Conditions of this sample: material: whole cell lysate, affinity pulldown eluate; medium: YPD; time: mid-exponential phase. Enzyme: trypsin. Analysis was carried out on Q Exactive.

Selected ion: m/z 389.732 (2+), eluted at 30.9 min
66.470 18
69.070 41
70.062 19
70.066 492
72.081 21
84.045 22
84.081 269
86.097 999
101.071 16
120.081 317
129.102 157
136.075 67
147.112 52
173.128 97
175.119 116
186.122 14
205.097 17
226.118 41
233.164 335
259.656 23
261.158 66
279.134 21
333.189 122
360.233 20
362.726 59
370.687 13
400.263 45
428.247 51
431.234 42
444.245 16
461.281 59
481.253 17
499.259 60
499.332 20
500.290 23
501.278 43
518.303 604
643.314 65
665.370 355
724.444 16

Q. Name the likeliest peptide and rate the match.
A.
#1 IFGTGKR - 0.99

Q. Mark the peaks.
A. immonium L/I (86.097), y(5) (518.303), y(6) (665.370), a(2) (233.164), immonium F (120.081), immonium K-NH3 (84.081), y(6)^2 (333.189), y(1) (175.119), b(2) (261.158), y(4) (461.281), y(5)-NH3 (501.278), y(5)^2 (259.656), y(5)-H2O (500.290), y(3) (360.233), FG internal (205.097), GK internal (186.122)